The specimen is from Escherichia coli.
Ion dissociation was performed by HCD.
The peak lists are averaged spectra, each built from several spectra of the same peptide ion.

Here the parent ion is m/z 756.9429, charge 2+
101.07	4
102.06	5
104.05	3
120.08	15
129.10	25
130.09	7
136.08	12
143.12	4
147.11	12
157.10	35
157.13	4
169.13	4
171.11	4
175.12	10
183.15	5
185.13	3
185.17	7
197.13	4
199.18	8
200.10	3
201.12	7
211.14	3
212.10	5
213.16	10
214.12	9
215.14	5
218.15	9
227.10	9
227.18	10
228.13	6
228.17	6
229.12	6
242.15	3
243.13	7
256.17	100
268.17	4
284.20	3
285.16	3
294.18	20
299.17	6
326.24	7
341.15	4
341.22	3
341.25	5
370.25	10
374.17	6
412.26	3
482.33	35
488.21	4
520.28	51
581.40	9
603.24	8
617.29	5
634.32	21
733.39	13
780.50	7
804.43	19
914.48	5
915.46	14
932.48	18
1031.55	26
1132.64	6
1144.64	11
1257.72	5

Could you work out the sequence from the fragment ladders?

Since the precursor at m/z 756.9429 has charge 2+, its neutral mass is 1511.871 Da.

In the y series, reading runs from the C-terminus and begins at water plus a proton (19.018):
y1 147.11: +128.09 = K
y2 294.18: +147.07 = F
y4 520.28: +226.10 = perhaps E + P (order unknown)
y5 634.32: +114.04 = N
y6 733.39: +99.07 = V
y7 804.43: +71.04 = A
y8 932.48: +128.05 = Q
y9 1031.55: +99.07 = V
y10 1144.64: +113.09 = L/I
y11 1257.72: +113.08 = L/I
Step from the final y ion to the whole peptide (MH+): 255.16 = perhaps R + V (order unknown)

In the b series, reading runs from the N-terminus and begins at a proton (1.007):
b(n) 157.10: +156.09 = perhaps R, or G + V (order unknown)
b(n) 256.17: +99.07 = V
b(n) 482.33: +226.16 = maybe L/I + L/I
b(n) 581.40: +99.07 = V
b(n) 780.50: +199.10 = perhaps A + Q (order unknown)

Putting the steps together: [gap 156.09]VLLVQAVN[gap 226.10]FK. This is not a full sequence. Each L may be isoleucine.

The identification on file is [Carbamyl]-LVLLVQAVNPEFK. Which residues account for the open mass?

- [Carbamyl]-L: calculated 156.090, observed 156.09
- PE: calculated 226.095, observed 226.10
The whole peptide comes to 1511.871 Da, against 1511.871 measured.

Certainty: almost certain
Marked peaks: 101.07 Q immonium, 102.06 E immonium, 120.08 F immonium, 129.10 a1, 130.09 y1-NH3, 143.12 int. AV-CO, 147.11 y1, 157.10 b1, 171.11 int. AV, 185.17 int. VL-CO, 199.18 int. LL-CO, 200.10 int. QA, 212.10 int. NP, 213.16 int. VL, 214.12 int. VN, 227.10 int. PE, 227.18 int. LL, 228.13 int. VQ, 228.17 a2, 256.17 b2, 285.16 int. AVN, 294.18 y2, 299.17 int. VQA, 326.24 int. VLL, 341.15 int. NPE, 341.22 int. LVQ, 341.25 a3, 374.17 int. PEF, 412.26 int. LVQA, 482.33 b4, 488.21 int. NPEF, 520.28 y4, 581.40 b5, 617.29 y5-NH3, 634.32 y5, 733.39 y6, 780.50 b7, 804.43 y7, 914.48 y8-H2O, 915.46 y8-NH3, 932.48 y8, 1031.55 y9, 1144.64 y10, 1257.72 y11